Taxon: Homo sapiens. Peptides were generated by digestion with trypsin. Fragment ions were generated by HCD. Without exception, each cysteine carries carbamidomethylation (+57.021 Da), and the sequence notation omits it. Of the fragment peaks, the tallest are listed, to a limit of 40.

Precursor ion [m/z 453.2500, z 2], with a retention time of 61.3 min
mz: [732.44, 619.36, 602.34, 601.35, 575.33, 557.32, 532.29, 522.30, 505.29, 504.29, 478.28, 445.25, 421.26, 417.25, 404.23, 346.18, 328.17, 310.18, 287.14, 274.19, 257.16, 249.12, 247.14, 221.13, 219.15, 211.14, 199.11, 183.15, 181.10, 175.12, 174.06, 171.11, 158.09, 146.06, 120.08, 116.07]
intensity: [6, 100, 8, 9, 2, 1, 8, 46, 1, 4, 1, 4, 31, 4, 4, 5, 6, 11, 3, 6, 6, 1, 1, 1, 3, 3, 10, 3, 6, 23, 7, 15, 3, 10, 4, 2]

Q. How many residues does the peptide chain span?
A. Peptide length = 7 residues.

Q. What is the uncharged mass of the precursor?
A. Take the m/z, subtract 1.00728, multiply what remains by 2, and you get 904.485 Da.

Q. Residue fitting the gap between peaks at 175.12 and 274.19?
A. The difference is 99.07, which corresponds to valine (V), residue mass 99.07.

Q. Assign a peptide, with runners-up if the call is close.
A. [Acetyl]-MLPTFVR - 0.99

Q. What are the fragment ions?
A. 120.08 [immonium F] | 146.06 [a1] | 158.09 [y1-NH3] | 171.11 [internal PT-CO] | 174.06 [b1] | 175.12 [y1] | 181.10 [internal PT-H2O] | 183.15 [internal LP-CO] | 199.11 [internal PT] | 211.14 [internal LP] | 219.15 [internal FV-CO] | 221.13 [internal TF-CO] | 247.14 [internal FV] | 249.12 [internal TF] | 257.16 [y2-NH3] | 274.19 [y2] | 287.14 [b2] | 310.18 [y5 2+] | 328.17 [internal PTF-H2O] | 346.18 [internal PTF] | 404.23 [y3-NH3] | 421.26 [y3] | 445.25 [internal PTFV] | 504.29 [y4-H2O] | 522.30 [y4] | 601.35 [y5-H2O] | 619.36 [y5] | 732.44 [y6]

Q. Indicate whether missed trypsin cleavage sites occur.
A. No.

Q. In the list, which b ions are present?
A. b1 and b2.